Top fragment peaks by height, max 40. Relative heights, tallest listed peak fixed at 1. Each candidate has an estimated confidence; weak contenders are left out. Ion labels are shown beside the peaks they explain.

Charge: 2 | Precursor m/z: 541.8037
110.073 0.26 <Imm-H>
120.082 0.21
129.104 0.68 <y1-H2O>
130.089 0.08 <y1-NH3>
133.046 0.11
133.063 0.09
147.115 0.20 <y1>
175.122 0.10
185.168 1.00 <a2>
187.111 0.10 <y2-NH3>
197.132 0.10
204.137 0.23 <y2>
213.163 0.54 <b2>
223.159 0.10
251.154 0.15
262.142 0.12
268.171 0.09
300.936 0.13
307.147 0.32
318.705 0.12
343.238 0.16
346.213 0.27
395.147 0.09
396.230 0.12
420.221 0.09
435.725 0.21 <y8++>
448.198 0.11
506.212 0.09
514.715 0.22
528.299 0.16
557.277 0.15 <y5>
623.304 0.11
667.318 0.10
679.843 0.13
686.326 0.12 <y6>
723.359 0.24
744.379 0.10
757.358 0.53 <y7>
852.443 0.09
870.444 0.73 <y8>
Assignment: VIIAEHTDGK
Reliability: 99%
Formula: C47H79N13O16 | Calculated monoisotopic mass: 1081.5768 Da | Cleavages seen: 6 of 9 | Protein's organism: Brochothrix thermosphacta | Order not fixed by the main ion series: V1-I2, H6-D8

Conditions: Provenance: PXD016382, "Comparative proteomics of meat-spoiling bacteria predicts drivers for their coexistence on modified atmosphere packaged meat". Conditions of this sample: material: bacterial cells; medium: meat simulation medium; time: exponential growth phase. Digest: trypsin. Instrument and fragmentation method: Q Exactive HF-X, HCD.